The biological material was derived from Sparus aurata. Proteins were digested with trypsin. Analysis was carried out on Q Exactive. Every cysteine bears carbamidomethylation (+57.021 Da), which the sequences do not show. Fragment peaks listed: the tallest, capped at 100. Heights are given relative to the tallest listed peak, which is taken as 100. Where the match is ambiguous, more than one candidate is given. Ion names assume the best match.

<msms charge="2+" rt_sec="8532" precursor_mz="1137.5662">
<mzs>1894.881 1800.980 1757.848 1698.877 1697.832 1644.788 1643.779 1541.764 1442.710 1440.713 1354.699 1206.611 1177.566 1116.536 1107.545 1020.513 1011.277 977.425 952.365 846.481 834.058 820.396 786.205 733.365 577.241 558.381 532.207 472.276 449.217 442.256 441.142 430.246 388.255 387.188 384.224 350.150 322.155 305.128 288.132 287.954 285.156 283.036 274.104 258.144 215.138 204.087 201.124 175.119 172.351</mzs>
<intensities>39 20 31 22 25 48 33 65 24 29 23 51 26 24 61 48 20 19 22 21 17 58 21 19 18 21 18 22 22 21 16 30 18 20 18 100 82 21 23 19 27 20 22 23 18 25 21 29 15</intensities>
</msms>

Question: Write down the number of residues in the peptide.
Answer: 20 amino acid residues.

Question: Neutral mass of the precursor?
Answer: Neutral mass = 2 × (m/z − 1.00728) = 2273.118 Da.

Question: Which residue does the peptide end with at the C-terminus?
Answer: It is lysine (K).

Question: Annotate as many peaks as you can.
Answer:
m/z 350.15: b2
m/z 322.16: a2
m/z 1541.76: y14
m/z 1107.55: y10
m/z 820.40: y7
m/z 1206.61: y11
m/z 1020.51: y9
m/z 1440.71: y13
m/z 285.16: internal VQG
m/z 258.14: y2-17
m/z 449.22: b3
m/z 472.28: y4-17
m/z 201.12: internal VT
m/z 733.37: b6
m/z 384.22: internal VQGV
m/z 215.14: internal TL
m/z 388.26: y3

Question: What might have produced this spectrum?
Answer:
* WYVQGVTSFVSSLGCNTLQK	0.99

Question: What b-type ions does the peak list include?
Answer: b2, b3 and b6.

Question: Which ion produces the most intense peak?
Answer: The signal at m/z 350.150 is annotated b2: the first 2 residues (WY), charge 1+.

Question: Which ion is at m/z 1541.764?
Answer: The peak at m/z 1541.764 is the ion y14, which here means the last 14 residues (TSFVSSLGCNTLQK), charge 1+.